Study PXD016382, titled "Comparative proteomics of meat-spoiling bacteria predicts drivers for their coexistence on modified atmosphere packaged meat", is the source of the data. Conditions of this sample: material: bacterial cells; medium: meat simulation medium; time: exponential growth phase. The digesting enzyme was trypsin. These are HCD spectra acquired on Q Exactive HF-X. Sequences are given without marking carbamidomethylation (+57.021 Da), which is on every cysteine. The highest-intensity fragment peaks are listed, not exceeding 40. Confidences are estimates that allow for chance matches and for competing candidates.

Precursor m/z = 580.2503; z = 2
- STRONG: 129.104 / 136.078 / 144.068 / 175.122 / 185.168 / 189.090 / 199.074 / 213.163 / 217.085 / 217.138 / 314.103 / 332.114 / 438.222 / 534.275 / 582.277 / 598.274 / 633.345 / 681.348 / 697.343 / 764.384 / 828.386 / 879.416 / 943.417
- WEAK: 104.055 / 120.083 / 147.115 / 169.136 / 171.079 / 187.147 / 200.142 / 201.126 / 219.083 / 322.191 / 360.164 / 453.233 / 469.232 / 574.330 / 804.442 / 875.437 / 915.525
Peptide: DTDMVEM(ox)FR, 0.90; or DTDM(ox)VEMFR, 0.10
Elemental formula: C47H74N12O18S2
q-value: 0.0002
Taxon: Brochothrix thermosphacta
Measured neutral mass: 1158.486 Da
What each peak is (top candidate): 175.122 y1, 322.191 y2, 469.232 y3, 598.274 y4, 697.343 y5, 828.386 y6, 943.417 y7, 217.085 b2, 332.114 b3, 534.275 y4-CH4SO, 633.345 y5-CH4SO, 764.384 y6-CH4SO, 879.416 y7-CH4SO, 199.074 b2-H2O, 314.103 b3-H2O, 189.090 a2, 360.164 int(MVE), 104.055 imm M, 120.083 imm F